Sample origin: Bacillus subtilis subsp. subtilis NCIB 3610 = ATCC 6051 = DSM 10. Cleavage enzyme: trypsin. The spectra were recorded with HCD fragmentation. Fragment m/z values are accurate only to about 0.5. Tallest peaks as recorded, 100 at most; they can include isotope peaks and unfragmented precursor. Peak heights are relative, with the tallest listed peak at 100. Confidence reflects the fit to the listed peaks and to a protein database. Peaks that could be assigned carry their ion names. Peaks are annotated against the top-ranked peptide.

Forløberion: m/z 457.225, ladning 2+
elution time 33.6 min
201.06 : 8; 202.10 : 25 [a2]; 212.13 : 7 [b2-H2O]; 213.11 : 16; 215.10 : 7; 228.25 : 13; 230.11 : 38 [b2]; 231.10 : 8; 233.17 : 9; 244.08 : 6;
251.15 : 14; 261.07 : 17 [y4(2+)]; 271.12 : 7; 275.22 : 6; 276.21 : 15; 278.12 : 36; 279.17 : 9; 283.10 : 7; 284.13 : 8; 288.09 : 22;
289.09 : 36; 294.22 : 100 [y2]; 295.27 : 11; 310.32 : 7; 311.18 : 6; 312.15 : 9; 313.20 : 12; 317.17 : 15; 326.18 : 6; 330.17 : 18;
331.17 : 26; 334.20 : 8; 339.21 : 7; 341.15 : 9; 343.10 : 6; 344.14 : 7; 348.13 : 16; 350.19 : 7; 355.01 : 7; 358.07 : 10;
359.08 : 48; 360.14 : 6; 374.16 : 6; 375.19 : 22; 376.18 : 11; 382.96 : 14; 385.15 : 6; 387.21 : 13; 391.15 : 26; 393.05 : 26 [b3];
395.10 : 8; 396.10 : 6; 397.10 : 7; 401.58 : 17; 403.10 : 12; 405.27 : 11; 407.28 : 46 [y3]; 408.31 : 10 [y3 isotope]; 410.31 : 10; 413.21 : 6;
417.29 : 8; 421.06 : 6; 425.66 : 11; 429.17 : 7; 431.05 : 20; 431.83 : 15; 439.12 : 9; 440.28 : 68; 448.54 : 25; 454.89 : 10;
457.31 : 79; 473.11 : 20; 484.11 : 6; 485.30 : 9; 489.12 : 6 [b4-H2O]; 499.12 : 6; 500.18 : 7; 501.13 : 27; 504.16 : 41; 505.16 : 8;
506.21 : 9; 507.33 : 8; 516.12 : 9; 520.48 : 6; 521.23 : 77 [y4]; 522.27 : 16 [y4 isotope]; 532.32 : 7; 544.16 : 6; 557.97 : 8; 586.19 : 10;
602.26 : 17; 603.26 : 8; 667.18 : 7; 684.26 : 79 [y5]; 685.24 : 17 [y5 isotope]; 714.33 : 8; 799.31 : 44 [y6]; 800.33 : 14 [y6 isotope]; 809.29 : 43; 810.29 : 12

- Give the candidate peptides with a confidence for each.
  NDYNLFK (confidence 99%)

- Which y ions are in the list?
  y2, y3, y4, y5 and y6.

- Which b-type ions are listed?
  b2 and b3.

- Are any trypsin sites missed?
  Missed sites: 0.

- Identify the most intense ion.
  m/z 294.22 = y2; the last 2 residues (FK), charge 1+.